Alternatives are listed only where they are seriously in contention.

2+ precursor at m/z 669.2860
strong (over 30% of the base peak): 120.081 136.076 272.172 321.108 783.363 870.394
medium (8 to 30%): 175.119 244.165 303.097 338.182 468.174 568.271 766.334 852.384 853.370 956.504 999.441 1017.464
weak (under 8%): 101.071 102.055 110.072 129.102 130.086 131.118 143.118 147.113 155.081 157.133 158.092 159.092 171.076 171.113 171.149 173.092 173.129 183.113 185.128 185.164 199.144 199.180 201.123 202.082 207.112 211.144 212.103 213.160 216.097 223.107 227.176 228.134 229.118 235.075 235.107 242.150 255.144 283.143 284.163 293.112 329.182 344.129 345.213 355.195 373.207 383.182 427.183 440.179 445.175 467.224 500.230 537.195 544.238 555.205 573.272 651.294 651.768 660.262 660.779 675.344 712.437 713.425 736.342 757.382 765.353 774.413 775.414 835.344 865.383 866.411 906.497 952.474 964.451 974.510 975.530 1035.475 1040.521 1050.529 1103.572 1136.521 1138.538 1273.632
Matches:
1. (fo)-EYFSNTTEYR | very likely
Modified residues: formylation on the N-terminus
Chemical formula: C59H80N14O22
Intensity explained: 65%
Bond coverage: 7 of 9
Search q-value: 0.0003
Measured neutral mass: 1336.557 Da
Annotation: {"imm(Y)": 136.076, "imm(F)": 120.081, "y(7)": 870.394, "b(2)": 321.108, "y(6)": 783.363, "y(8)": 1017.464, "y(2)": 338.182, "y(7)-NH3": 853.370, "y(4)": 568.271, "y(1)": 175.119, "b(2)-H2O": 303.097, "b(3)": 468.174, "y(6)-NH3": 766.334, "y(7)-H2O": 852.384, "y(3)": 467.224, "internal FS": 235.107, "internal FS-CO": 207.112, "a(3)": 440.179, "y(8)-H2O^2+": 500.230, "a(2)": 293.112, "y(6)-H2O": 765.353, "b(4)-H2O": 537.195, "b(4)": 555.205, "internal NT": 216.097, "y(6)-H2O^2+": 383.182, "imm(E)": 102.055, "y(1)-NH3": 158.092, "y(7)-NH3^2+": 427.183, "internal SN": 202.082}

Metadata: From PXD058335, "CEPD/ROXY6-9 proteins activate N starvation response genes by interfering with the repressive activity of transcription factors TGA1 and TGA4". This sample is of Arabidopsis thaliana origin. Sample details: strain: Col-0; material: root; treatment: biotin 150 µM, 1 h; extract: streptavidin pull-down of biotinylated proteins. Protease: trypsin. Tandem mass spectra were obtained on Q Exactive HF. These are deconvoluted peaks, so an ion of higher charge, the precursor included, can appear at its 1+ m/z.